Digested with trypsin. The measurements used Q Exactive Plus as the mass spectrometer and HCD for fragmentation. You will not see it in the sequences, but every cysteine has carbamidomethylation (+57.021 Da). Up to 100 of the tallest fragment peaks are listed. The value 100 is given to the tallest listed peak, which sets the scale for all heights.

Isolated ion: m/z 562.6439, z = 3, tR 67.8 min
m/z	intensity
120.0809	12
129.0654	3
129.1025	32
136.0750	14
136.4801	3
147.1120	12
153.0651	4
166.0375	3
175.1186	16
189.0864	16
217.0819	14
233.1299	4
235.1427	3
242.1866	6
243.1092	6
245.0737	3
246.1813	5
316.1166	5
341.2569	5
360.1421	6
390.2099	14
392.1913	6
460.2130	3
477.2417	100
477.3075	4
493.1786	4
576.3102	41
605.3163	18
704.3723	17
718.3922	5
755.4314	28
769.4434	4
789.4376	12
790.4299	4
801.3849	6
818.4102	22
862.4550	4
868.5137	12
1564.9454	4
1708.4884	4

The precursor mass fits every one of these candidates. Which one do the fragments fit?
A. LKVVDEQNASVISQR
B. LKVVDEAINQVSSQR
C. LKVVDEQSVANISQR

Choose B, LKVVDEAINQVSSQR. The matched b and y ions number 4 for A, 10 for B and 4 for C.

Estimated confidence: 98%
Peak labels: y1 175.12 | b2 242.19 | int. NQ 243.11 | int. DEA 316.12 | b3 341.26 | y3 390.21 | y4-NH3 460.21 | y4 477.24 | y5 576.31 | y6 704.37 | b7 755.43 | y7-NH3 801.38 | y7 818.41 | b8 868.51